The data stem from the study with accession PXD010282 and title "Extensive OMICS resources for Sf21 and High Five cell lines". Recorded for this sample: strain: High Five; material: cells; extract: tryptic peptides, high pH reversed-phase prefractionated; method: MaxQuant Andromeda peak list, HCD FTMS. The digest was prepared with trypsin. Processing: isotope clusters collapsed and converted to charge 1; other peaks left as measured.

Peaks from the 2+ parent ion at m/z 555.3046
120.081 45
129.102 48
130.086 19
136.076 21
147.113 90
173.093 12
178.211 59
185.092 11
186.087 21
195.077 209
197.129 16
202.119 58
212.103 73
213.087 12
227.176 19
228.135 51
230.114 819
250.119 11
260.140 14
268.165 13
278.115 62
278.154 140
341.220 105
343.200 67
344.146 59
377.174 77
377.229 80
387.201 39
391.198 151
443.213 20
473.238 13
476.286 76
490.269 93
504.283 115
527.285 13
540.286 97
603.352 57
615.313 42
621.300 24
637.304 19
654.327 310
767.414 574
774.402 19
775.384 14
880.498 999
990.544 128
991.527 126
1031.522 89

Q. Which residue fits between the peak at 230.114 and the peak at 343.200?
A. A difference of 113.086 is observed; it matches leucine or isoleucine (L/I), residue mass 113.084.

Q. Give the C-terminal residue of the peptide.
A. That is lysine (K).

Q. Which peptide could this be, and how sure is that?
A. TQIINYVMK, high

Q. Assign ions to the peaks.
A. y7 at 880.498 | b2 at 230.114 | y6 at 767.414 | y5 at 654.327 | INY internal at 391.198 | y2 at 278.154 | y8-NH3 at 991.527 | IINY internal at 504.283 | IIN internal at 341.220 | y4 at 540.286 | INYV internal at 490.269 | y1 at 147.113 | b2-H2O at 212.103 | b3 at 343.200 | NY internal at 278.115 | a2 at 202.119 | IN internal at 228.135 | y1-H2O at 129.102 | Imm-Y at 136.076 | y5-NH3 at 637.304 | y1-NH3 at 130.086 | II internal at 227.176 | b2-NH3 at 213.087 | NY-CO internal at 250.119

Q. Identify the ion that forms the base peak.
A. What appears at m/z 880.498 is y7, namely the last 7 residues (IINYVMK), charge 1+.